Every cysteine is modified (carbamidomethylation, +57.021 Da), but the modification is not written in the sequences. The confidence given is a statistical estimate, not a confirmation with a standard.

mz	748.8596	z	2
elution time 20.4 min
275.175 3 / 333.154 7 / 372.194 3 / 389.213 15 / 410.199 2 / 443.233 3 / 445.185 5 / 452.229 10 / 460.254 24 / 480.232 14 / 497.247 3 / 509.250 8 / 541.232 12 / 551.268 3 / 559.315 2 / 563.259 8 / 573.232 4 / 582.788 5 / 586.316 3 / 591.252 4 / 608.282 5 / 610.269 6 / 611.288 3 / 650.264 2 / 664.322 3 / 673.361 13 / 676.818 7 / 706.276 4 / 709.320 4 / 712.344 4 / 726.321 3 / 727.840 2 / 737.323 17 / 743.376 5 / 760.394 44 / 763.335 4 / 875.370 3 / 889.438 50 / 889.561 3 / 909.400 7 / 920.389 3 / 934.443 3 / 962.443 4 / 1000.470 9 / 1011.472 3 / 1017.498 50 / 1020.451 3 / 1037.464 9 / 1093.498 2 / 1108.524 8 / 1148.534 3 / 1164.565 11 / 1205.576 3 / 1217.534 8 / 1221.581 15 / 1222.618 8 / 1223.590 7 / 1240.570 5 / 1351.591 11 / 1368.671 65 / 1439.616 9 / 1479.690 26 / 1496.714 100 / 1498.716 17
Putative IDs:
  GAFGFQESNVANQK: confident
Mods: none | Molecular formula: C65H97N19O22 | Theoretical neutral mass: 1495.7056 Da | Explained intensity: 72% | Measured neutral mass: 1495.705 Da
Labelled peaks:
275.175 → y2
333.154 → b4
372.194 → y3-NH3
389.213 → y3
443.233 → y4-NH3
452.229 → a5
460.254 → y4
480.232 → b5
509.250 → y9(2+)
559.315 → y5
582.788 → y10(2+)
591.252 → b6-NH3
608.282 → b6
611.288 → y11(2+)
673.361 → y6
737.323 → b7
743.376 → y7-NH3
760.394 → y7
889.438 → y8
920.389 → b9-H2O
1000.470 → y9-NH3
1017.498 → y9
1020.451 → b10-NH3
1037.464 → b10
1108.524 → b11
1164.565 → y10
1221.581 → y11
1368.671 → y12
1496.714 → prec

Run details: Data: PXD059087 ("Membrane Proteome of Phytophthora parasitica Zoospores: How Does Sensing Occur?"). The sample is from Phytophthora nicotianae. The sample: material: zoospore cell body membrane fraction; time: zoospore stage; medium: V8 liquid medium, then 2% water agar for 7 days, zoospores released in water; extract: membrane-enriched (Mem-PER), SDS-PAGE gel band in-gel tryptic digest. Enzymatic digestion was performed using trypsin. Acquisition was done on timsTOF Pro.